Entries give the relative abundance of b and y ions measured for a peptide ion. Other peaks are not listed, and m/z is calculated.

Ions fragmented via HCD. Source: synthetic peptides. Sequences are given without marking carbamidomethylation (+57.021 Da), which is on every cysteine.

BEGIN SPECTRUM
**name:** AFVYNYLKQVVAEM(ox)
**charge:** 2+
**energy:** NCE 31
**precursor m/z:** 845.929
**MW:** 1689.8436
> 166.053 : 100 <y1+>
> 219.113 : 62 <b2+>
> 295.096 : 28 <y2+>
> 318.181 : 28 <b3+>
> 366.133 : 40 <y3+>
> 465.201 : 12 <y4+>
> 595.287 : 8 <b5+>
> 758.351 : 18 <b6+>
> 820.423 : 15 <y7+>
> 871.435 : 11 <b7+>
> 933.507 : 10 <y8+>
> 999.530 : 5 <b8+>
> 1127.588 : 19 <b9+>
> 1226.657 : 16 <b10+>
END SPECTRUM

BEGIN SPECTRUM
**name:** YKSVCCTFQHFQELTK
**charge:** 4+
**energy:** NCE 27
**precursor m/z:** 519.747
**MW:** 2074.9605
> 147.113 : 19 <y1+>
> 248.160 : 9 <y2+>
> 292.166 : 12 <b2+>
> 319.652 : 14 <b5++>
> 361.245 : 7 <y3+>
> 379.198 : 4 <b3+>
> 383.211 : 3 <y6++>
> 393.205 : 3 <y9+++>
> 399.667 : 5 <b6++>
> 426.887 : 3 <y10+++>
> 451.740 : 19 <y7++>
> 478.266 : 12 <b4+>
> 480.231 : 10 <y11+++>
> 490.287 : 6 <y4+>
> 515.769 : 11 <y8++>
> 533.575 : 30 <y12+++>
> 589.304 : 68 <y9++>
> 595.608 : 3 <y14+++>
> 618.346 : 8 <y5+>
> 638.297 : 77 <b5+>
> 639.828 : 100 <y10++>
> 643.959 : 2 <b15+++>
> 719.843 : 76 <y11++>
> 765.414 : 15 <y6+>
> 793.848 : 2 <b12++>
> 798.327 : 4 <b6+>
> 799.858 : 20 <y12++>
> 858.369 : 3 <b13++>
> 892.908 : 5 <y14++>
> 899.375 : 2 <b7+>
> 902.473 : 17 <y7+>
> 1030.532 : 4 <y8+>
> 1177.600 : 2 <y9+>
END SPECTRUM

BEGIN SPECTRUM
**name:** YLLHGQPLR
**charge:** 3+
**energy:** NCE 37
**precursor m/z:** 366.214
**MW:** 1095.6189
> 175.119 : 79 <y1+>
> 193.132 : 1 <y3++>
> 288.203 : 14 <y2+>
> 354.201 : 50 <y6++>
> 385.256 : 32 <y3+>
> 410.743 : 2 <y7++>
> 461.761 : 2 <b8++>
> 513.314 : 9 <y4+>
> 570.336 : 100 <y5+>
> 707.395 : 24 <y6+>
> 820.479 : 2 <y7+>
END SPECTRUM

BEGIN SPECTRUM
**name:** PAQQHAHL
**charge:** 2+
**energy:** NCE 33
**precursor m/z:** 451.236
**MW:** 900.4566
> 132.102 : 6 <y1+>
> 169.097 : 52 <b2+>
> 269.161 : 100 <y2+>
> 297.156 : 22 <b3+>
> 340.198 : 28 <y3+>
> 367.191 : 7 <y6++>
> 385.688 : 21 <b7++>
> 402.709 : 24 <y7++>
> 425.214 : 17 <b4+>
> 477.257 : 29 <y4+>
> 562.273 : 20 <b5+>
> 605.315 : 26 <y5+>
> 633.310 : 55 <b6+>
> 733.374 : 25 <y6+>
> 804.411 : 89 <y7+>
END SPECTRUM

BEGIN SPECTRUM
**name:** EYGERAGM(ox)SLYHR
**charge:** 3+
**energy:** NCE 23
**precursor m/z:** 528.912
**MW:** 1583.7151
> 175.119 : 5 <y1+>
> 238.124 : 5 <y3++>
> 293.113 : 9 <b2+>
> 294.666 : 2 <y4++>
> 312.178 : 7 <y2+>
> 338.182 : 5 <y5++>
> 411.700 : 4 <y6++>
> 440.211 : 2 <y7++>
> 475.241 : 36 <y3+>
> 553.780 : 7 <y9++>
> 588.325 : 5 <y4+>
> 618.301 : 5 <y10++>
> 646.812 : 100 <y11++>
> 675.357 : 11 <y5+>
> 706.315 : 2 <b6+>
> 728.344 : 9 <y12++>
END SPECTRUM

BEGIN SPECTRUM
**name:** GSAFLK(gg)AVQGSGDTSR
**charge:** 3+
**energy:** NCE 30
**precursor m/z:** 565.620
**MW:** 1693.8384
> 145.061 : 9 <b2+>
> 175.119 : 4 <y1+>
> 216.098 : 5 <b3+>
> 262.151 : 3 <y2+>
> 311.643 : 3 <y6++>
> 363.199 : 14 <y3+>
> 404.183 : 6 <y8++>
> 453.717 : 2 <y9++>
> 476.250 : 5 <b5+>
> 478.226 : 7 <y4+>
> 535.247 : 24 <y5+>
> 610.305 : 40 <y11++>
> 622.279 : 20 <y6+>
> 666.847 : 27 <y12++>
> 679.301 : 100 <y7+>
> 718.388 : 8 <b6+>
> 740.381 : 11 <y13++>
> 775.900 : 5 <y14++>
> 789.425 : 14 <b7+>
> 807.359 : 44 <y8+>
> 888.494 : 9 <b8+>
> 906.428 : 15 <y9+>
> 977.465 : 23 <y10+>
> 1016.552 : 1 <b9+>
> 1219.603 : 2 <y11+>
END SPECTRUM